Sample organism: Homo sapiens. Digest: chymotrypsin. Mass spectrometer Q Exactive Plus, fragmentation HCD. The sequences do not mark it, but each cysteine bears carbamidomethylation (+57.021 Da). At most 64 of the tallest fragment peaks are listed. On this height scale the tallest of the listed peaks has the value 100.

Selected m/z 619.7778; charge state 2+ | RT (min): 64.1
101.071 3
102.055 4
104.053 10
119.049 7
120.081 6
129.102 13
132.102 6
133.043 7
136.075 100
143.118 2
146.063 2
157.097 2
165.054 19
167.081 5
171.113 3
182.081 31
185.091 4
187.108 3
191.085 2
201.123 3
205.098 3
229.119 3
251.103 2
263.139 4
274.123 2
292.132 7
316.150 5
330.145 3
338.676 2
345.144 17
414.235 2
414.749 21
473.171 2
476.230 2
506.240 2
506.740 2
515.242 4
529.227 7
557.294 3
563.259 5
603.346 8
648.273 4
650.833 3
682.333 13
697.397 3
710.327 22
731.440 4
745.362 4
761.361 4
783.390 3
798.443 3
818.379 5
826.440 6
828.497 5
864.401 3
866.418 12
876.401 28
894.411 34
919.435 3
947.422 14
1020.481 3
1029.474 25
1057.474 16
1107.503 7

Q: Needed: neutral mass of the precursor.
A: By the relation M = (m/z − 1.00728) × 2, M is 1237.541 Da.

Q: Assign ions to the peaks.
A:
imm M: 104.053
imm F: 120.081
imm Y: 136.075
internal-PS-CO: 157.097
internal-PS-H2O: 167.081
y1: 182.081
internal-PS: 185.091
a2: 191.085
internal-SY: 251.103
a3: 292.132
y2: 345.144
b4: 476.230
y4: 529.227
b5: 563.259
a6: 682.333
b6: 710.327
a8: 866.418
b8-H2O: 876.401
b8: 894.411
y7: 919.435
y8: 1020.481
a9: 1029.474
b9: 1057.474
y9: 1107.503

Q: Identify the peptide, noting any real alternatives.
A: {"MSTRSFPSYY": "99%"}

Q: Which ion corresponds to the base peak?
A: m/z 136.075 is assigned as imm Y, that is, the immonium ion of tyrosine.

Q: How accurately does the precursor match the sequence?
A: Calculation gives m/z 619.7792, hence an error of -2.2 ppm.

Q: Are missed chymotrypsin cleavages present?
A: 1, located after Y9.